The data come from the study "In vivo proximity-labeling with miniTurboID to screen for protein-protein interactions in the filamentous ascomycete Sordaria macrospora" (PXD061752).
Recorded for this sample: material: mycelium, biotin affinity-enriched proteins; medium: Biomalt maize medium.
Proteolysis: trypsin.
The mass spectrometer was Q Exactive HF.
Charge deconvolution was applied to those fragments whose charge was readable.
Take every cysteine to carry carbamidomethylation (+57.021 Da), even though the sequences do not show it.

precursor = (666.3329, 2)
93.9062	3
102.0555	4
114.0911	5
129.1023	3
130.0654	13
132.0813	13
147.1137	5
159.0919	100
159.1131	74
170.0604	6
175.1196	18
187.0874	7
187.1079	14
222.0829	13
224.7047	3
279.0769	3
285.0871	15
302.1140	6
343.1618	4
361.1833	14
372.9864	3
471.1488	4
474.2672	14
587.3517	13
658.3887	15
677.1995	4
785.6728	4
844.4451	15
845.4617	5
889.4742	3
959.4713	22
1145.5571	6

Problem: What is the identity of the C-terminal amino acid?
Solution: Arginine (R)

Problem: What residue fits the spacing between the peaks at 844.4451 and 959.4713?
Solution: Taking the difference yields 115.0262, in agreement with aspartate (D), residue mass 115.0269.

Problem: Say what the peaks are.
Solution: y1 +R (175.12), y3 +GE (361.18), y4 +L (474.27), y5 +I (587.35), y6 +A (658.39), y8 +GE (844.45), y9 +D (959.47), y10 +W (1145.56), b2 +SV (187.11), a2 (159.11), WD internal (302.11), immonium E (102.06), immonium W (159.09)

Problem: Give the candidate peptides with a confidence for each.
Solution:
1. SVWDGEAILGER: 99%